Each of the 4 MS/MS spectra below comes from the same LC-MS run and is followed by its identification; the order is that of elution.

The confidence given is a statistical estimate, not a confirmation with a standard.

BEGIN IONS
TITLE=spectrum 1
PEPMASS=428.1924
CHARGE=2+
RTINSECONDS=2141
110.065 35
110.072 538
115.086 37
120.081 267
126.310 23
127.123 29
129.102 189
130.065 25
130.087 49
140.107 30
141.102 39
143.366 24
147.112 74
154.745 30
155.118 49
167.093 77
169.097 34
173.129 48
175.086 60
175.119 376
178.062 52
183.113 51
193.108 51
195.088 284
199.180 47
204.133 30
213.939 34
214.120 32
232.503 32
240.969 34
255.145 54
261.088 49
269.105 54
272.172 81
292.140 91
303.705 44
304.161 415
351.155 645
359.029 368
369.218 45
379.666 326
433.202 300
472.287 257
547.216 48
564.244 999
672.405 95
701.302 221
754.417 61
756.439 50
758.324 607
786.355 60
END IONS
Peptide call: PGHMEER - 99%
Calculated mass: 854.3705 Da; Matched intensity: 67%
Annotated peaks: 110.07 (imm(H)); 167.09 (int GH-CO); 175.12 (y1); 195.09 (int GH); 261.09 (int ME); 269.11 (int HM); 292.14 (b3); 304.16 (y2); 351.16 (y5²⁺); 379.67 (y6²⁺); 433.20 (y3); 547.22 (y4-NH3); 564.24 (y4); 701.30 (y5); 758.32 (y6)

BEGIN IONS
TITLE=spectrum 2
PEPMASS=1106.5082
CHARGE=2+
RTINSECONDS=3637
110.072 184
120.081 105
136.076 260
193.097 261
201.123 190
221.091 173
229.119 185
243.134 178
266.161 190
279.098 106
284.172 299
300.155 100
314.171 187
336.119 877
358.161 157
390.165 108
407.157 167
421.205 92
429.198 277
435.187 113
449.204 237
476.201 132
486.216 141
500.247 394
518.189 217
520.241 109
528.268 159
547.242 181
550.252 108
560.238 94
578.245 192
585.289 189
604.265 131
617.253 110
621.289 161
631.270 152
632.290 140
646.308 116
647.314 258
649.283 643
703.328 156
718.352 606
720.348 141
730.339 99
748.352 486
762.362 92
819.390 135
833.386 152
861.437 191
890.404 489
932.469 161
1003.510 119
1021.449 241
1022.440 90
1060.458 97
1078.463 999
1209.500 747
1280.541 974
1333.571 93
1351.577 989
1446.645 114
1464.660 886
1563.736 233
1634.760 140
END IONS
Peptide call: GYDLEAVLAAMGMGDAFSEHK - 99%
Calculated mass: 2210.9976 Da; Matched intensity: 85%
Annotated peaks: 110.07 (imm(H)); 120.08 (imm(F)); 136.08 (imm(Y)); 193.10 (a2); 201.12 (int DL-CO); 221.09 (b2); 229.12 (int DL); 243.13 (int LE); 266.16 (y2-H2O); 279.10 (int YD); 284.17 (y2); 300.16 (int EAV); 314.17 (int LEA); 336.12 (b3); 358.16 (int DLE); 421.21 (a4); 429.20 (int DLEA); 435.19 (int AFSE); 449.20 (b4); 500.25 (y4); 550.25 (a5); 560.24 (b5-H2O); 578.25 (b5); 621.29 (a6); 631.27 (b6-H2O); 647.31 (y5); 649.28 (b6); 718.35 (y6); 730.34 (b7-H2O); 748.35 (b7); 833.39 (y7); 861.44 (b8); 890.40 (y8); 932.47 (b9); 1003.51 (b10); 1021.45 (y9); 1060.46 (y10-H2O); 1078.46 (y10); 1209.50 (y11); 1280.54 (y12); 1333.57 (y13-H2O); 1351.58 (y13); 1446.65 (y14-H2O); 1464.66 (y14); 1563.74 (y15); 1634.76 (y16)

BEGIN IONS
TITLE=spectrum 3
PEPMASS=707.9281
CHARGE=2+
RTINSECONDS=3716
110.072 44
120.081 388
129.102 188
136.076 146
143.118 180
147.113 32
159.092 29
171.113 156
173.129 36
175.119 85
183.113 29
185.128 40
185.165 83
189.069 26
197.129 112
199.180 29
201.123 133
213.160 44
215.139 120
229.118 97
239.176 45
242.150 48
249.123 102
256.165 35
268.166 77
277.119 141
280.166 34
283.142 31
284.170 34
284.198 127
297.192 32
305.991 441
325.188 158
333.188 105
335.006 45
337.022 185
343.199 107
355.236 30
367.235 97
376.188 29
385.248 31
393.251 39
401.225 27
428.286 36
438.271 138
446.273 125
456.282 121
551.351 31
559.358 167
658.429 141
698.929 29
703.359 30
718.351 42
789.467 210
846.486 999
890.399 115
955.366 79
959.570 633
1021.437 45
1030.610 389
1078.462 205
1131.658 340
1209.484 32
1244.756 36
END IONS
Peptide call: GILTAIGMVLLGTR - 99%
Calculated mass: 1413.8378 Da; Matched intensity: 60%
Annotated peaks: 143.12 (a2); 171.11 (b2); 175.12 (y1); 185.13 (int AI); 185.17 (int VL-CO); 189.07 (int GM); 197.13 (int LT-H2O); 213.16 (int VL); 215.14 (int LT); 242.15 (int AIG); 284.20 (b3); 333.19 (y3); 343.20 (int TAIG); 367.24 (b4-H2O); 385.25 (b4); 401.23 (int IGMV); 428.29 (a5); 438.27 (b5-H2O); 446.27 (y4); 456.28 (b5); 551.35 (b6-H2O); 559.36 (y5); 658.43 (y6); 698.93 (precursor-H2O²⁺); 789.47 (y7); 846.49 (y8); 959.57 (y9); 1030.61 (y10); 1131.66 (y11)
Probable second peptide in the scan: FEVEDGYDLEAVLAAMGMGDAFSEHK (4+), giving 147.11 (y1); 277.12 (b2); 284.17 (y2); 376.19 (b3); 718.35 (y6); 890.40 (y8); 955.37 (b8); 1021.44 (y9); 1078.46 (y10)

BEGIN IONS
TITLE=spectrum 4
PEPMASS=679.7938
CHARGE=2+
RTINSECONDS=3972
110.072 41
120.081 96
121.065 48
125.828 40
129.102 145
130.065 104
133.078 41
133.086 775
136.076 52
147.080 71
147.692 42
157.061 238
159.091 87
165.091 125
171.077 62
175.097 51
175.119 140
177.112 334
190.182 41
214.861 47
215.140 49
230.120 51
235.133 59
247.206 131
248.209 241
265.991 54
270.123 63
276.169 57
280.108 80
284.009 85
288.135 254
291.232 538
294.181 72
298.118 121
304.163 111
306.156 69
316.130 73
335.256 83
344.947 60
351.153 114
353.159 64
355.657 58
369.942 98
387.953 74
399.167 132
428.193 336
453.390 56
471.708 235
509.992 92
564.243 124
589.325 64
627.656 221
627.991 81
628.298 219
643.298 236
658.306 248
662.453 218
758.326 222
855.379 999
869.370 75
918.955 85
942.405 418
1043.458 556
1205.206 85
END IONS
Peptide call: EWTSPGHMEER - 99%
Calculated mass: 1357.5721 Da; Matched intensity: 40%
Annotated peaks: 110.07 (imm(H)); 159.09 (imm(W)); 175.12 (y1); 288.14 (a2); 298.12 (b2-H2O); 304.16 (y2); 316.13 (b2); 351.15 (y5²⁺); 399.17 (b3-H2O); 428.19 (y7²⁺); 471.71 (y8²⁺); 564.24 (y4); 758.33 (y6); 855.38 (y7); 942.41 (y8); 1043.46 (y9)

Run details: Sample source (organism): Homo sapiens. Fragmented using HCD.